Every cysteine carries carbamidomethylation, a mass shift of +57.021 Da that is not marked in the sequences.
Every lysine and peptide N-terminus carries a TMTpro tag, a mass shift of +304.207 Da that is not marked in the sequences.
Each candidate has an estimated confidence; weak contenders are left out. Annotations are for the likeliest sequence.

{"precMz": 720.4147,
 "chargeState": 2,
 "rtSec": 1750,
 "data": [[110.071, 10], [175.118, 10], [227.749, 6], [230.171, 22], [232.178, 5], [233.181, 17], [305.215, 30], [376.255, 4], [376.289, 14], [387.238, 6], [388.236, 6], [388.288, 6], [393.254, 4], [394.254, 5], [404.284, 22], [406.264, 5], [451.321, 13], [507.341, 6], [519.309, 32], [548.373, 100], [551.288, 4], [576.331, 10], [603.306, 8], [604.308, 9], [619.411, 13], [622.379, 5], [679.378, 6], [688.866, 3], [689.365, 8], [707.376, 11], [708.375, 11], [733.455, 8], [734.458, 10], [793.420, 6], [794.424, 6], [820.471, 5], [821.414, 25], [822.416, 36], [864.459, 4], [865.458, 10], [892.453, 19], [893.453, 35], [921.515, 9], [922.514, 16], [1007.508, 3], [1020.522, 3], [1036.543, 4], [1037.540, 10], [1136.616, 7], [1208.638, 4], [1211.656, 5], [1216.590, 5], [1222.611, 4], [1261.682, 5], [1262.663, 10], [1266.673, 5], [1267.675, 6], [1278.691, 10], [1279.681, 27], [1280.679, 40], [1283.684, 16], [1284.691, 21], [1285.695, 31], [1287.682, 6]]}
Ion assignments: 451.321 is y1 +K, 548.373 is y2 +P, 619.411 is y3 +A, 733.455 is y4 +N, 921.515 is y6 +GM, 1036.543 is y7 +D, 404.284 is b1 +V, 519.309 is b2 +D, 576.331 is b3 +G, 707.376 is b4 +M, 821.414 is b5 +N, 892.453 is b6 +A, 689.365 is b4-H2O, 376.289 is a1, 679.378 is a4, 793.420 is a5, 864.459 is a6, 305.215 is intact tag
Proposed peptide: VDGMNAPK, 0.99
Modified residues: only the fixed ones | Precursor mass error: +3.4 ppm | Matched intensity: 41% | Backbone bonds with an ion: 7 of 7 | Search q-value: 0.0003 | Protein: Eukaryotic translation initiation factor 4B (EIF4B, P23588) | Precursor neutral mass: 1438.815 Da | Order not shown by the fragments: none

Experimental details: The origin of the sample is Homo sapiens. Conditions of this sample: material: cells. For digestion, trypsin was used. How were the ions fragmented? By HCD.